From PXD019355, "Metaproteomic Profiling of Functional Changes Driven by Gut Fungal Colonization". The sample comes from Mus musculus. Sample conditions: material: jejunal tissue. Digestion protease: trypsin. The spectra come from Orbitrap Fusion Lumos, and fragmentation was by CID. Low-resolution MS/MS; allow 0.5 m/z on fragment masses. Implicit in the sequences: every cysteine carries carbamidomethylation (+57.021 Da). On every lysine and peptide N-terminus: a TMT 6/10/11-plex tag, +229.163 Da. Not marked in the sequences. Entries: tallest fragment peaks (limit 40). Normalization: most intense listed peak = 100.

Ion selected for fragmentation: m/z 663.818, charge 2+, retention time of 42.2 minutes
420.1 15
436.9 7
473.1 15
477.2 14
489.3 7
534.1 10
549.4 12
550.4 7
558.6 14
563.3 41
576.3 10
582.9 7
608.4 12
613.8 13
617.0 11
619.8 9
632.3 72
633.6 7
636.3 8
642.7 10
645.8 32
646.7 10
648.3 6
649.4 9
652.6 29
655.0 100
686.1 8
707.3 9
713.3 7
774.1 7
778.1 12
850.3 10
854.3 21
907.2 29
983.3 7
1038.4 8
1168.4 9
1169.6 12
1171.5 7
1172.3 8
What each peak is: 655.0 prec-H2O^2+, 907.2 b6, 854.3 y7, 473.1 b2, 420.1 y3, 778.1 b5, 707.3 b4, 1038.4 b7, 983.3 y8
Top hit: NESFAEMNR
Conf.: confident
Runners-up: n/a
PTMs: only the fixed ones | Formula: C52[13C]4H88N15[15N]O19S | Theoretical neutral mass: 1325.6237 Da | Matched intensity: 34% | Source protein: Cytochrome c oxidase subunit 4 isoform 1, mitochondrial (Cox4i1, P19783) | Peptide ends: one end was not made by the enzyme